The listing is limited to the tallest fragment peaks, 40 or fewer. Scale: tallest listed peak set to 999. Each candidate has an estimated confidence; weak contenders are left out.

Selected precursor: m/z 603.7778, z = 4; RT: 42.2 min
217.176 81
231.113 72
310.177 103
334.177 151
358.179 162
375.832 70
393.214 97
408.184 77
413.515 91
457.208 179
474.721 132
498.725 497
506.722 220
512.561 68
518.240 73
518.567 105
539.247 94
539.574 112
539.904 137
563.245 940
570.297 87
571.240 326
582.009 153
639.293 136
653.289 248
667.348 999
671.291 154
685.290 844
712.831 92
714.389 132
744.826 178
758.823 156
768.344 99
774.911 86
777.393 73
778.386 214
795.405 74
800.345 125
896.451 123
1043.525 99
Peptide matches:
#1 RRGHNEMDEPM[+15.9949]FTQPLM[+15.9949]YK - 75%
#2 RRGHNEM[+15.9949]DEPMFTQPLM[+15.9949]YK - 20%
Too few site-determining ions to place the modification firmly.
From protein: 2-oxoglutarate dehydrogenase-like, mitochondrial (Ogdhl, E9Q7L0); Protein's organism: Mus musculus
Fragment ions, assuming the first: [(310.177, "y2"), (334.177, "y5^2"), (358.179, "internal PLM[+15.9949]"), (375.832, "b9^3"), (393.214, "y3-64"), (408.184, "b10^3"), (457.208, "y3"), (498.725, "b8^2"), (539.904, "b13^3"), (563.245, "b9^2"), (570.297, "y4"), (667.348, "y5"), (685.290, "b11^2"), (758.823, "b12^2"), (778.386, "y6-17"), (795.405, "y6"), (800.345, "b13-18^2"), (896.451, "y7"), (1043.525, "y8")]

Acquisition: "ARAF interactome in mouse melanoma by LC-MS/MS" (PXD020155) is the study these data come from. Biological source: Mus musculus. Recorded for this sample: strain: NRAS-mutated mouse melanoma cells; material: cultured melanoma cells; medium: HAM F-12 with 10% fetal bovine serum; extract: anti-ARAF immunoprecipitation, on-bead tryptic digest. Digested with trypsin. Acquired on Q Exactive HF-X with HCD.